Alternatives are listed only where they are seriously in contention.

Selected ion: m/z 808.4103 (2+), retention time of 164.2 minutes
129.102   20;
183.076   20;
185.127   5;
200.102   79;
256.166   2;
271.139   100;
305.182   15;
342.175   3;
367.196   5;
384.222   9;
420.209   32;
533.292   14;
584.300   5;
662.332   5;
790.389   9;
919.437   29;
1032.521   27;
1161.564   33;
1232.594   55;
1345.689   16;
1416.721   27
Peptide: AQALAEIEQELN[Deamidated]SAK - almost certain
Molecular formula: C68H114N18O27
Precursor mass error: -2.5 ppm
Share of listed intensity explained: 99%
Backbone bonds with an ion: 11 of 14
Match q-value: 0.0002
Taxon: Pseudomonas putida
Measured neutral mass: 1614.806 Da
Order not fixed by the main ion series: A1-Q2, S13-K15
Ion assignments:
b(3)	271.14
b(2)	200.10
y(11)	1232.59
y(10)	1161.56
y(4)	420.21
y(8)	919.44
y(9)	1032.52
y(13)	1416.72
y(1)-H2O	129.10
b(2)-NH3	183.08
y(12)	1345.69
y(3)	305.18
y(5)	533.29
y(7)	790.39
b(4)	384.22
y(6)	662.33
int. AL	185.13
b(4)-NH3	367.20
b(6)	584.30
int. ALA	256.17

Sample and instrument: In terms of species, the sample is from Pseudomonas putida KT2440. Conditions of this sample: strain: PaW85 (KT2440 isogenic); material: whole cells; genotype: rluA deletion; medium: M9 glucose + casamino acids; time: mid-log phase. Cleaved with trypsin. These spectra were measured on LTQ Orbitrap XL.